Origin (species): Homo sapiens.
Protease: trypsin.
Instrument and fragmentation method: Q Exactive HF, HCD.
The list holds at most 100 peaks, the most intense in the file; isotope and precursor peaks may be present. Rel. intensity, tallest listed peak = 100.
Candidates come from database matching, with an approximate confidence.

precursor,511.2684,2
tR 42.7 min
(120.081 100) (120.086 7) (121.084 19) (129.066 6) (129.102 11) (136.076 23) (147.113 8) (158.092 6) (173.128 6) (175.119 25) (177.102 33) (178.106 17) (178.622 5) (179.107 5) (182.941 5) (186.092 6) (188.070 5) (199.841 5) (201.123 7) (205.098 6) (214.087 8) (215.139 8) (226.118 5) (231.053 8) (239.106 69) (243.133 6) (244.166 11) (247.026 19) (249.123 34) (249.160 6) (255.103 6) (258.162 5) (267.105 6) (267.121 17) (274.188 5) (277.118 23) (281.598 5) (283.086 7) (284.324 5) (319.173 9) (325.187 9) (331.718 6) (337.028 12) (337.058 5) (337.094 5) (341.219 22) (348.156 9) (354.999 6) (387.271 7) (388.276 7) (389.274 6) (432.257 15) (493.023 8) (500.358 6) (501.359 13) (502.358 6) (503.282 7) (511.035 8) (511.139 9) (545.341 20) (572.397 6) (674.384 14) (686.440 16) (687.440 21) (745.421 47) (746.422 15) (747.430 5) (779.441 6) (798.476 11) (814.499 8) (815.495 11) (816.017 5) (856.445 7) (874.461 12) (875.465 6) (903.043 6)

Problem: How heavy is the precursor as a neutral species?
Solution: First m/z − 1.00728, then × 2: 1020.522 Da.

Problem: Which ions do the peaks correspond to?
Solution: 120.081 immonium F, 121.084 immonium F isotope, 158.092 y1-NH3, 175.119 y1, 249.123 a2, 277.118 b2, 319.173 y3, 348.156 b3, 432.257 y4, 545.341 y5, 674.384 y6, 745.421 y7, 746.422 y7 isotope, 747.430 y7 2nd isotope, 856.445 y8-H2O, 874.461 y8, 875.465 y8 isotope

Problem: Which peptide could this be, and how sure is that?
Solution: FEAELLSGR [0.99]

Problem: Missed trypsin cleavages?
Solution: No missed sites.

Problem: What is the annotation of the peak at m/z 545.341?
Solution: m/z 545.341: y5, the last 5 residues (LLSGR), charge 1+.

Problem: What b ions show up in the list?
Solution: b2 and b3.